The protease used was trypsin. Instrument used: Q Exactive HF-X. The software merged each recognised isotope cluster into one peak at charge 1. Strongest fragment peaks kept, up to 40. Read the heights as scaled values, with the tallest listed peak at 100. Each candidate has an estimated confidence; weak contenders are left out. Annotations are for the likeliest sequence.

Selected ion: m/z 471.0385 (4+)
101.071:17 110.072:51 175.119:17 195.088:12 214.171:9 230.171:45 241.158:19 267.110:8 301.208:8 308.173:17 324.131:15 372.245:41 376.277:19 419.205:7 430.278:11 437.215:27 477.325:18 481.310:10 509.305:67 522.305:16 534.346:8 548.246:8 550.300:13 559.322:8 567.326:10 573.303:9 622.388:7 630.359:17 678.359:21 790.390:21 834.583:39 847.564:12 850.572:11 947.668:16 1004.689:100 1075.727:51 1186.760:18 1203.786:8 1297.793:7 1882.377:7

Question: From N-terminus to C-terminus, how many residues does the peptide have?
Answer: 13 residues long.

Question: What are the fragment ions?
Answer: 376.277 (y1), 477.325 (y2), 834.583 (y3), 947.668 (y4), 1004.689 (y5), 1075.727 (y6), 1203.786 (y7), 308.173 (b3), 437.215 (b4), 550.300 (b5), 678.359 (b6), 1186.760 (y7-NH3), 419.205 (b4-H2O), 522.305 (a5), 195.088 (int GH), 267.110 (int HE), 324.131 (int GHE), 101.071 (imm Q), 110.072 (imm H), 230.171 (tag ion)

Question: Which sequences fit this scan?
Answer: LGHELQQAGLK(tmt)TK(tmt)
Confidence: very strong, 99%
Close rivals: none in contention